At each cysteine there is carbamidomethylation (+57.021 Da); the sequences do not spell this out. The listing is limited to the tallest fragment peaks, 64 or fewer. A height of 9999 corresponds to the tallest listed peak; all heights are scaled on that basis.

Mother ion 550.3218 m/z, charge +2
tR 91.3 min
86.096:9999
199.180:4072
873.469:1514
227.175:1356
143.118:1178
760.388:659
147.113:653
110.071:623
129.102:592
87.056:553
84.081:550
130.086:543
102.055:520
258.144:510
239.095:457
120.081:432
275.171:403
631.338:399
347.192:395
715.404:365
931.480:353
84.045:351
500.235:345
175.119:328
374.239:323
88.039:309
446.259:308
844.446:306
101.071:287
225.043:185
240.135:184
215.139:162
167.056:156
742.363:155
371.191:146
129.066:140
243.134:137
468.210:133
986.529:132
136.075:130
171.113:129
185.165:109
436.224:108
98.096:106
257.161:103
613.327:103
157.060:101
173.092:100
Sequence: LIIEQEVQK
Probability correct: 0.99
Runners-up: none in contention
Modified residues: none
Elemental formula: C49H86N12O16
Calculated monoisotopic mass: 1098.6285 Da
Mass error: +0.5 ppm
Explained intensity: 76%
Cleavages seen: 6 of 8
Assignments: E-H2O immonium at 84.045; K-NH3 immonium at 84.081; L/I immonium at 86.096; Q immonium at 101.071; E immonium at 102.055; y1-H2O at 129.102; y1-NH3 at 130.086; y1 at 147.113; a2 at 199.180; internal IE-CO at 215.139; b2 at 227.175; internal IE at 243.134; y2-H2O at 257.161; y2-NH3 at 258.144; y2 at 275.171; internal IEQ at 371.191; y3 at 374.239; internal IEQE at 500.235; y5-H2O at 613.327; y5 at 631.338; y6 at 760.388; y7 at 873.469

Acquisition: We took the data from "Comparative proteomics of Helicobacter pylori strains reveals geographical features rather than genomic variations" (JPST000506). Conditions of this sample: organism: Helicobacter pylori. Proteins were proteolysed with trypsin.